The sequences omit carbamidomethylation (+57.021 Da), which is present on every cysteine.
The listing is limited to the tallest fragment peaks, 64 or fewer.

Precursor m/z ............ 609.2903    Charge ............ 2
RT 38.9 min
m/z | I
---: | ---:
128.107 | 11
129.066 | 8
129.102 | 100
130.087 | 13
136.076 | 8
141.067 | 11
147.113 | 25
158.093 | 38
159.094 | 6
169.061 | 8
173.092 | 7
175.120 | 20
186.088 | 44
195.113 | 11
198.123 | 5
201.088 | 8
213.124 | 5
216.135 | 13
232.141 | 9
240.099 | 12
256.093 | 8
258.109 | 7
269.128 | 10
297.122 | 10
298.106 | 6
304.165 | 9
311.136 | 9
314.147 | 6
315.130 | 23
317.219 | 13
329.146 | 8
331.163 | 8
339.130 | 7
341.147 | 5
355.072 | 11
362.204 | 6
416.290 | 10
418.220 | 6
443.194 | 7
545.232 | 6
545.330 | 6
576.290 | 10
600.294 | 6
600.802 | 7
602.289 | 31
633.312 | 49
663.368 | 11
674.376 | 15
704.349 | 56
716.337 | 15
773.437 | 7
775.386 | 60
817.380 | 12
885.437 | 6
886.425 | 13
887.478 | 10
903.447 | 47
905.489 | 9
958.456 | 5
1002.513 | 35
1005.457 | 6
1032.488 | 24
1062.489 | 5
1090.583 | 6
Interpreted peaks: 175.120 y1+ +R; 232.141 y2+ +G; 418.220 y3+ +W; 576.290 y5+ +GT; 633.312 y6+ +G; 704.349 y7+ +A; 775.386 y8+ +A; 903.447 y9+ +Q; 1032.488 y10+ +E; 186.088 b2+ +NA; 315.130 b3+ +E; 443.194 b4+ +Q; 885.437 y9-H2O+; 886.425 y9-NH3+; 169.061 b2-NH3+; 297.122 b3-H2O+; 298.106 b3-NH3+; 158.093 a2+; 129.066 int AG; 173.092 int AE-CO; 201.088 int AE; 240.099 int EQ-H2O; 258.109 int EQ; 311.136 int AEQ-H2O; 329.146 int AEQ; 159.094 imm W
Call: NAEQAAGGTWGR (fairly high, 90%)
Chemical formula: C50H76N18O18
Calculated mass: 1216.5585 Da
Precursor error: +6.2 ppm
Explained intensity: 51%
Bonds covered: 9 of 11
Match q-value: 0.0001
Precursor neutral mass: 1216.566 Da

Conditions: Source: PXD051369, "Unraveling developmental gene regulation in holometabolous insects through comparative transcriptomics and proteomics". organism=Bombyx mori. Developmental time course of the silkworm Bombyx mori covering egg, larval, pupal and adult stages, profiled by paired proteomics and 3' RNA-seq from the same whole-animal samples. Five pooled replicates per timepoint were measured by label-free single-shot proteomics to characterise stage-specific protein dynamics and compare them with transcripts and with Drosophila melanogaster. Experimental condition: material: whole animal; time: egg, freshly laid (white); stage: egg. The digestion used trypsin. The fragmentation method was HCD, and the measurements were made on Orbitrap Exploris 480.